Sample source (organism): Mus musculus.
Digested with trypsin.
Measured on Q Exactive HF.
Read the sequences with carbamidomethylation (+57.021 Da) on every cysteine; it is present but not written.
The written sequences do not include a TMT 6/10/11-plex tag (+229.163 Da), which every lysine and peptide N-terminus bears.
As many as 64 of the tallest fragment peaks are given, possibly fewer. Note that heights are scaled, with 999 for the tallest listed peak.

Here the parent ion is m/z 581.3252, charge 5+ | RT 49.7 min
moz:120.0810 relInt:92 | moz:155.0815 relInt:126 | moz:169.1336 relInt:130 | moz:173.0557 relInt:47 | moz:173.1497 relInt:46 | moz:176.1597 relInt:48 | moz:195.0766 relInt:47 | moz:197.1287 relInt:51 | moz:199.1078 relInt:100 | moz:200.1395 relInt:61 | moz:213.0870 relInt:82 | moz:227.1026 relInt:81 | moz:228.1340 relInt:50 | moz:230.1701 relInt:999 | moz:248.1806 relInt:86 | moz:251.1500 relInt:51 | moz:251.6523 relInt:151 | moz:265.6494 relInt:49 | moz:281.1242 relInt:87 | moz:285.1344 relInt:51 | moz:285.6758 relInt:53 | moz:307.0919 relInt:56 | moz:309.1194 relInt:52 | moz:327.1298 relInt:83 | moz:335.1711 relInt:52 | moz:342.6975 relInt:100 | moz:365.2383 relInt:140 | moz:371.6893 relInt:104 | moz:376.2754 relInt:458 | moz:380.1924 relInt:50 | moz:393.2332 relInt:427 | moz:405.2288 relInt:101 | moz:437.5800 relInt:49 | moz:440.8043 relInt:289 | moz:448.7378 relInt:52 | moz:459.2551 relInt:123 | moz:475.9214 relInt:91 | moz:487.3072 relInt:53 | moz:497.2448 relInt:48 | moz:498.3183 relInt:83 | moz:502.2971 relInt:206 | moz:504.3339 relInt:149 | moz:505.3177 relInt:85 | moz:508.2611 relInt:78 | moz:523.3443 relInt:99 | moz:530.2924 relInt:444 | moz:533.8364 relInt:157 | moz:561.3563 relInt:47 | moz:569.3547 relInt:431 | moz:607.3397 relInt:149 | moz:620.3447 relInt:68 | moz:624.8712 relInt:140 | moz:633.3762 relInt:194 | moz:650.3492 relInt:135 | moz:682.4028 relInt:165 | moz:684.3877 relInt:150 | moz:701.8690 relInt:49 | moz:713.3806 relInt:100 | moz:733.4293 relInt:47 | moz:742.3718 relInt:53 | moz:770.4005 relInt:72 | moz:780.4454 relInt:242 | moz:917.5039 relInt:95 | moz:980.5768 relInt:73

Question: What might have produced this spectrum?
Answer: YHPDKNPDNPEAADKFK (very high, 99%)

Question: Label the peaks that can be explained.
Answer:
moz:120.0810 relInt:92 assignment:immonium F | moz:155.0815 relInt:126 assignment:? | moz:169.1336 relInt:130 assignment:? | moz:173.0557 relInt:47 assignment:? | moz:173.1497 relInt:46 assignment:? | moz:176.1597 relInt:48 assignment:? | moz:195.0766 relInt:47 assignment:? | moz:197.1287 relInt:51 assignment:? | moz:199.1078 relInt:100 assignment:int(PE-CO) | moz:200.1395 relInt:61 assignment:? | moz:213.0870 relInt:82 assignment:int(PD) | moz:227.1026 relInt:81 assignment:int(PE) | moz:228.1340 relInt:50 assignment:? | moz:230.1701 relInt:999 assignment:whole tag | moz:248.1806 relInt:86 assignment:? | moz:251.1500 relInt:51 assignment:? | moz:251.6523 relInt:151 assignment:? | moz:265.6494 relInt:49 assignment:b2++ | moz:281.1242 relInt:87 assignment:? | moz:285.1344 relInt:51 assignment:? | moz:285.6758 relInt:53 assignment:? | moz:307.0919 relInt:56 assignment:? | moz:309.1194 relInt:52 assignment:? | moz:327.1298 relInt:83 assignment:int(NPD) | moz:335.1711 relInt:52 assignment:? | moz:342.6975 relInt:100 assignment:? | moz:365.2383 relInt:140 assignment:a1 | moz:371.6893 relInt:104 assignment:b4++ | moz:376.2754 relInt:458 assignment:y1 | moz:380.1924 relInt:50 assignment:? | moz:393.2332 relInt:427 assignment:b1 | moz:405.2288 relInt:101 assignment:b6+++ | moz:437.5800 relInt:49 assignment:b7+++ | moz:440.8043 relInt:289 assignment:y3++ | moz:448.7378 relInt:52 assignment:? | moz:459.2551 relInt:123 assignment:? | moz:475.9214 relInt:91 assignment:b8+++ | moz:487.3072 relInt:53 assignment:? | moz:497.2448 relInt:48 assignment:? | moz:498.3183 relInt:83 assignment:y4++ | moz:502.2971 relInt:206 assignment:a2 | moz:504.3339 relInt:149 assignment:? | moz:505.3177 relInt:85 assignment:? | moz:508.2611 relInt:78 assignment:? | moz:523.3443 relInt:99 assignment:y2 | moz:530.2924 relInt:444 assignment:b2 | moz:533.8364 relInt:157 assignment:y5++ | moz:561.3563 relInt:47 assignment:? | moz:569.3547 relInt:431 assignment:y6++ | moz:607.3397 relInt:149 assignment:b6++ | moz:620.3447 relInt:68 assignment:? | moz:624.8712 relInt:140 assignment:y7-H2O++ | moz:633.3762 relInt:194 assignment:? | moz:650.3492 relInt:135 assignment:? | moz:682.4028 relInt:165 assignment:y8++ | moz:684.3877 relInt:150 assignment:int(PDKN) | moz:701.8690 relInt:49 assignment:? | moz:713.3806 relInt:100 assignment:b8++ | moz:733.4293 relInt:47 assignment:? | moz:742.3718 relInt:53 assignment:b4 | moz:770.4005 relInt:72 assignment:b9++ | moz:780.4454 relInt:242 assignment:? | moz:917.5039 relInt:95 assignment:? | moz:980.5768 relInt:73 assignment:?

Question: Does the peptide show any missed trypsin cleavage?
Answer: The enzyme failed to cut after K5 and K15, giving a count of 2.

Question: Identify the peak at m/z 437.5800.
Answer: m/z 437.5800 is identified as b7+++, representing the first 7 residues (YHPDKNP), charge 3+.